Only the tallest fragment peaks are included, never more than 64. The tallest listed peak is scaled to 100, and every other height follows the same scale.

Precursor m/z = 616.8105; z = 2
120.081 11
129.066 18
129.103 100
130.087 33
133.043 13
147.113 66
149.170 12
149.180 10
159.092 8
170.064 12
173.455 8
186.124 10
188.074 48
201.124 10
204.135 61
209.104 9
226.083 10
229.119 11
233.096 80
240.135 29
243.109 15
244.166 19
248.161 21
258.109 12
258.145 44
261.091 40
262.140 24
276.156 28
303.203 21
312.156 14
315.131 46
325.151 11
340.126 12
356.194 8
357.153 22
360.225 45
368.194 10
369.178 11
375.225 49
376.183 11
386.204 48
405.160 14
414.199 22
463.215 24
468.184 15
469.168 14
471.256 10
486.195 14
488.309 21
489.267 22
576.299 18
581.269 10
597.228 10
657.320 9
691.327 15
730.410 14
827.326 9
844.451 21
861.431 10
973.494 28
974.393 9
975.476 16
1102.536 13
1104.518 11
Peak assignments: y1 +K (147.113); y2 +D (262.140); y3 +N (376.183); y4 +S (463.215); y5 +L (576.299); y6 +D (691.327); y8 +GI (861.431); y9 +N (975.476); y10 +E (1104.518); b2 +KE (258.145); b6 (657.320); y1-H2O (129.103); y1-NH3 (130.087); b2-H2O (240.135); internal-ENGI (414.199)
Call: KENGIDLSNDK (99%)
Formula: C50H85N15O21
Cleavages seen: 9 of 10
Protein match: Chaperone protein DnaK (dnaK, D5RES0)
Protein's organism: Fusobacterium nucleatum
Neutral mass: 1231.606 Da
Stretches of unproven order: G4-I5
Likely interfering peptide: MEENNQIVEK (2+), giving b2 (261.091); y2 (276.156); y3 (375.225); y4 (488.309); y6 (730.410); y7 (844.451); y8 (973.494); y9 (1102.536)

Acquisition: The sample analysed here came from Fusobacterium nucleatum subsp. nucleatum ATCC 23726. Sample details: strain: ATCC 23726; material: cells; genome: NZ_CP028109.1. The protein sample was treated with trypsin for digestion. How were the spectra acquired? On Orbitrap Fusion, using HCD.